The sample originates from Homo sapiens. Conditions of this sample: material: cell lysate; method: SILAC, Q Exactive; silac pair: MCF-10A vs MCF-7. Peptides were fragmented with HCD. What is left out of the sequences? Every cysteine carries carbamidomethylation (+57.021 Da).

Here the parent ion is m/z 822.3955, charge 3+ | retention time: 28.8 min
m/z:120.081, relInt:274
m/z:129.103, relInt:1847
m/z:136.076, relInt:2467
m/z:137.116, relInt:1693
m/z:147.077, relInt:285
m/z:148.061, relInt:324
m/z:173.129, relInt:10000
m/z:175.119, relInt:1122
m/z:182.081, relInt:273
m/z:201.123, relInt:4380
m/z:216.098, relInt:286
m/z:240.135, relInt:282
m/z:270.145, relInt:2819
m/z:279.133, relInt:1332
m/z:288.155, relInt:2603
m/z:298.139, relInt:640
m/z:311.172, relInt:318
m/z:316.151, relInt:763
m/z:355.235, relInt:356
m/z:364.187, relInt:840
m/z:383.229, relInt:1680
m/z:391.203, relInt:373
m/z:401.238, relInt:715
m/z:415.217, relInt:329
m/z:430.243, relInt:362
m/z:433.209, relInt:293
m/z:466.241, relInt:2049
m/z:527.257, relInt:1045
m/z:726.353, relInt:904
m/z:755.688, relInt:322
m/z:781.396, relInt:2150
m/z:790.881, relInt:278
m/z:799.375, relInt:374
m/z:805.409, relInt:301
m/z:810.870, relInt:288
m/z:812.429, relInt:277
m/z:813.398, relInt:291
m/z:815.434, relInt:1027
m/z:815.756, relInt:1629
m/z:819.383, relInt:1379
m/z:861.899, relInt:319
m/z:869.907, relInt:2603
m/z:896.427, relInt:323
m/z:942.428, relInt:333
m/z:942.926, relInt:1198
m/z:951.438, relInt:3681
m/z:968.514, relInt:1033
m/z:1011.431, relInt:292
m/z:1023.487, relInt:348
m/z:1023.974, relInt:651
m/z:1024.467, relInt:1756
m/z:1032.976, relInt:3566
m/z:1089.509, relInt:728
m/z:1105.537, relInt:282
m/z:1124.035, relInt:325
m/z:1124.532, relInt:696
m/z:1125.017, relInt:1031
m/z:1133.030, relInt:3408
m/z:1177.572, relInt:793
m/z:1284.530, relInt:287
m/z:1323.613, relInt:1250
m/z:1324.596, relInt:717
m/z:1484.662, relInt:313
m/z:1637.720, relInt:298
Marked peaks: imm Y (136.08) | a2 (173.13) | b2 (201.12) | b3-H2O (270.15) | b3 (288.16) | int(SLY) (364.19) | b4-H2O (383.23) | y7^2 (391.20) | b4 (401.24) | y13^2 (726.35) | y20^3 (755.69) | y7 (781.40) | y14^2 (790.88) | y15-NH3^2 (810.87) | y15^2 (819.38) | y16^2 (869.91) | y8 (896.43) | y17-H2O^2 (942.43) | y17-NH3^2 (942.93) | y17^2 (951.44) | y18-H2O^2 (1023.97) | y9 (1024.47) | y18^2 (1032.98) | y19^2 (1089.51) | y20-H2O^2 (1124.04) | y20-NH3^2 (1124.53) | y20^2 (1133.03) | y12 (1323.61)
Rank 1: SISLYYTGEKGQNQDYRGGKNS
Posterior probability: 99%
Modifications: none
Chemical formula: C105H161N31O38
Monoisotopic mass: 2464.1619 Da
Precursor error: +1.1 ppm
Intensity explained: 69%
Precursor neutral mass: 2464.165 Da